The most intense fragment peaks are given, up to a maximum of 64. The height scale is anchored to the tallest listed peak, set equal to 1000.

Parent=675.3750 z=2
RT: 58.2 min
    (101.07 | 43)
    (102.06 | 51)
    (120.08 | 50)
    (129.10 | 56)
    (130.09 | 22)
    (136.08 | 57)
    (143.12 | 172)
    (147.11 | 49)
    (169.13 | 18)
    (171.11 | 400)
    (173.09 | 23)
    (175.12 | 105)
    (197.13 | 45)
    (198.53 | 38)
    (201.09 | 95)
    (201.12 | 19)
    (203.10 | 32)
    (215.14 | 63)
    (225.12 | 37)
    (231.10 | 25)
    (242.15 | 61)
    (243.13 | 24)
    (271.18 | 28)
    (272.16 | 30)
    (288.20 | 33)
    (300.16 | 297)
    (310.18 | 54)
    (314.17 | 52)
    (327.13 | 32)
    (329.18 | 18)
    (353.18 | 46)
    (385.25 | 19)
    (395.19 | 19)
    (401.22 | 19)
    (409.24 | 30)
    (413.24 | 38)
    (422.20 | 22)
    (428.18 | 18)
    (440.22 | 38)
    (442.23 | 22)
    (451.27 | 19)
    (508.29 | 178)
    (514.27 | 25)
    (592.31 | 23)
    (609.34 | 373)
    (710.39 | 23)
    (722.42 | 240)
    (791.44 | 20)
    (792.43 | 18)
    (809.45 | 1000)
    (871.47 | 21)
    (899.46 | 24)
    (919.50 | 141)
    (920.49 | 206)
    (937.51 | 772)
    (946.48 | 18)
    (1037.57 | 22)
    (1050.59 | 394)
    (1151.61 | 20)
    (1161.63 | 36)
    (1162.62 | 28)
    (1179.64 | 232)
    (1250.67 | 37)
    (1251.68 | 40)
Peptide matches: {"VAELQSITGYLR": "high"}
Modifications: none
Explained intensity: 88%
Cleavages seen: 11 of 11
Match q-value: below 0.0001
Measured neutral mass: 1348.735 Da
Stretches of unproven order: none
Fragment matches:
ion	m/z
y1	175.12
y2	288.20
y3	451.27
y4	508.29
y5	609.34
y6	722.42
y7	809.45
y8	937.51
y9	1050.59
y10	1179.64
y11	1250.67
b2	171.11
b3	300.16
b4	413.24
y2-17	271.18
y5-17	592.31
y7-18	791.44
y7-17	792.43
y8-18	919.50
y8-17	920.49
y10-18	1161.63
y10-17	1162.62
a2	143.12
a3	272.16
a4	385.25
int(AE-28)	173.09
int(IT-18)	197.13
int(AE)	201.09
int(SI)	201.12
int(IT)	215.14
int(EL-18)	225.12
int(LQ)	242.15
int(EL)	243.13
int(AEL)	314.17
int(LQS)	329.18
int(AELQ)	442.23
immonium Q	101.07
immonium E	102.06
immonium Y	136.08
y11 isotope	1251.68

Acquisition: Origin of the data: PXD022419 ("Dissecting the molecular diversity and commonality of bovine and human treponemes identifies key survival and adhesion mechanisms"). Experimental condition: organism: Treponema phagedenis; material: cell pellet. Enzyme used for proteolysis: trypsin. What were the spectra measured on? Q Exactive.